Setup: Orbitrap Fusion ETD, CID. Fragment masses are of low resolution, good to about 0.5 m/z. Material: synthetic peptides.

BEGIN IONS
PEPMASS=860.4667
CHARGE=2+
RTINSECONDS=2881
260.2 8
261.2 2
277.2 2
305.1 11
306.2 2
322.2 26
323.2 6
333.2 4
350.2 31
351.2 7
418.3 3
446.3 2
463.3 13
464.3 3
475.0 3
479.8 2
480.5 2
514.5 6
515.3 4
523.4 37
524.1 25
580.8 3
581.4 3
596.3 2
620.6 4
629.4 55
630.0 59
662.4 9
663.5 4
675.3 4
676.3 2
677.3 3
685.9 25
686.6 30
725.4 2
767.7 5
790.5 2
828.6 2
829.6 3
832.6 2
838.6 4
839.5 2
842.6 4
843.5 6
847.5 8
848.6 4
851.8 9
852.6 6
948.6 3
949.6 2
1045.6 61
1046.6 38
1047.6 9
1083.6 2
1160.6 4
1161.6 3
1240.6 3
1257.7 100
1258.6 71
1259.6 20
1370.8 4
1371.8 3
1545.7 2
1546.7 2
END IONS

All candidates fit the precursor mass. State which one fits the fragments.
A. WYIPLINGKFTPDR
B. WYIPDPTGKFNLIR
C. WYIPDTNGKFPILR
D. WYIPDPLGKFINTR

Which one? B, WYIPDPTGKFNLIR. Totals of matched b and y ions: 12 for A, 19 for B, 13 for C and 16 for D.

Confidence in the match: 0.99
Matched peaks: y4 (515.3), y5 +F (662.4), y6 +K (790.5), y7 +G (847.5), y8 +T (948.6), y8(2+) (475.0), y9 +P (1045.6), y9(2+) (523.4), y10 +D (1160.6), y10(2+) (580.8), y11 +P (1257.7), y11(2+) (629.4), y12 +I (1370.8), y12(2+) (685.9), y13(2+) +Y (767.7), b2 +WY (350.2), b3 +I (463.3), b5 +PD (675.3), b13 (1545.7), y7-H2O (829.6), y11-NH3 (1240.6), a2 (322.2), parent-H2O(2+) (851.8), b2+i (351.2), b3+i (464.3), y5+i (663.5), b5+i (676.3), y7+i (848.6), y8+i (949.6), y9+i (1046.6), y10+i (1161.6), y11+i (1258.6), y12+i (1371.8), b13+i (1546.7)